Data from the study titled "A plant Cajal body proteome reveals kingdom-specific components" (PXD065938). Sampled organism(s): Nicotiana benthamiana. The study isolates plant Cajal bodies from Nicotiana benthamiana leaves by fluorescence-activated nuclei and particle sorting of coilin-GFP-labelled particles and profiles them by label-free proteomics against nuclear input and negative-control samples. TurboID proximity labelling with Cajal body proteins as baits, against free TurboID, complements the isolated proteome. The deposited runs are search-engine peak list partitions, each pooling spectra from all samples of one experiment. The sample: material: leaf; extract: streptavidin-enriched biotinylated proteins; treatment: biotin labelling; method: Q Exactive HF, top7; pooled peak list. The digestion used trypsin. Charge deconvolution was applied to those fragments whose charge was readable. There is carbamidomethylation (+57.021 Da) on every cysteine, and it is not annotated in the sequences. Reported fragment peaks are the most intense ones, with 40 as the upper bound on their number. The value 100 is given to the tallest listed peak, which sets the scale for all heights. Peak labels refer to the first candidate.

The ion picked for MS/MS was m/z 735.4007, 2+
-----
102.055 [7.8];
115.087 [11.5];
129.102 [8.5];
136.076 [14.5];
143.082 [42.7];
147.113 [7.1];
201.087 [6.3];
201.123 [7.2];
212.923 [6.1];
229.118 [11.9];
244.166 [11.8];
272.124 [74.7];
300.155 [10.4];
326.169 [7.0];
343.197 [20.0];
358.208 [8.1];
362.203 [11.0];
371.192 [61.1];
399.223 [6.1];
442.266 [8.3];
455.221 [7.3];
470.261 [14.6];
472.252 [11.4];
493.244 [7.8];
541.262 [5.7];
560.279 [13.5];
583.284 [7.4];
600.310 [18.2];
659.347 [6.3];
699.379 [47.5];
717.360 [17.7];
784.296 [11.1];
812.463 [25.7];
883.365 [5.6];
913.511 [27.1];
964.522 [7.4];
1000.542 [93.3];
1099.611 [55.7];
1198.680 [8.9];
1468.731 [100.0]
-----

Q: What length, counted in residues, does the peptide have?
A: A total of 14 residues.

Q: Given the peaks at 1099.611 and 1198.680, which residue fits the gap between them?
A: A gap of 99.069 fits valine (V), residue mass 99.068.

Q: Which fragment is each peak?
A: 1000.542 (y9), 272.124 (b3), 371.192 (b4), 1099.611 (y10), 699.379 (y6), 143.082 (b2), 913.511 (y8), 812.463 (y7), 343.197 (a4), 600.310 (y5), 470.261 (b5), 229.118 (internal-EV), 244.166 (y2), 115.087 (a2), 472.252 (y4), 300.155 (internal-AEV), 1198.680 (y11), 129.102 (y1-H2O), 442.266 (a5), 358.208 (y3), 102.055 (Imm-E), 583.284 (y5-NH3), 455.221 (y4-NH3), 201.123 (internal-EV-CO), 147.113 (y1), 201.087 (internal-AE), 399.223 (internal-AEVV)

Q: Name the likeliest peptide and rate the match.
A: AAEVVSTIVQNNPK (almost certain, 99%)

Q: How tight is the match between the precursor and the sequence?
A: Against the calculated m/z of 735.4016, the error is -1.2 ppm.